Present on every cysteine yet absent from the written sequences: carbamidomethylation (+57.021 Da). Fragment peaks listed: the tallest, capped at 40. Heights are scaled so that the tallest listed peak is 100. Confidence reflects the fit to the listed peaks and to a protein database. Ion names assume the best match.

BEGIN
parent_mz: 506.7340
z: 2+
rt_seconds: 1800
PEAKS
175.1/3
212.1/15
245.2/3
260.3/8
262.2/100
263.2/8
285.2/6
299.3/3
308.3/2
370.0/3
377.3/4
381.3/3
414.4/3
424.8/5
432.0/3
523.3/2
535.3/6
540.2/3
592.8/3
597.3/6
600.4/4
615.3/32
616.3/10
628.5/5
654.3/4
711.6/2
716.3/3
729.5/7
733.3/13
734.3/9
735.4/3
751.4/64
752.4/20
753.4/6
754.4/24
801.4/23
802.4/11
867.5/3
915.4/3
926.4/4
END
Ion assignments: 175.1 [y1+], 262.2 [y2+], 377.3 [y3+], 615.3 [y5+], 308.3 [y5++], 801.4 [y6+], 915.4 [y7+], 212.1 [b2+], 535.3 [b4+], 751.4 [b6+], 245.2 [y2-NH3+], 597.3 [y5-H2O+], 381.3 [b3-NH3+], 733.3 [b6-H2O+], 616.3 [y5+ iso1], 752.4 [b6+ iso1], 802.4 [y6+ iso1]
Top candidate: PNWHTDSR
Confidence: 99%
Modifications: none; Precursor mass error: +1.2 ppm; Intensity explained: 73%; Backbone bonds with an ion: 7 of 7; Protein: LPS biosynthesis protein WbpG (wbpG, Q6MME4); Stretches of unproven order: none

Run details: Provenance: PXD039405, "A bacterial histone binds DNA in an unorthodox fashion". Conditions of this sample: organism: Bdellovibrio bacteriovorus; material: cells; extract: sucrose gradient top fraction (soluble cytosolic proteins); method: LTQ Orbitrap Velos, CID, 120 min stepped gradient. The digest was prepared with trypsin. Method used for fragmentation: CID. The fragment scans are low resolution (about ±0.5 m/z).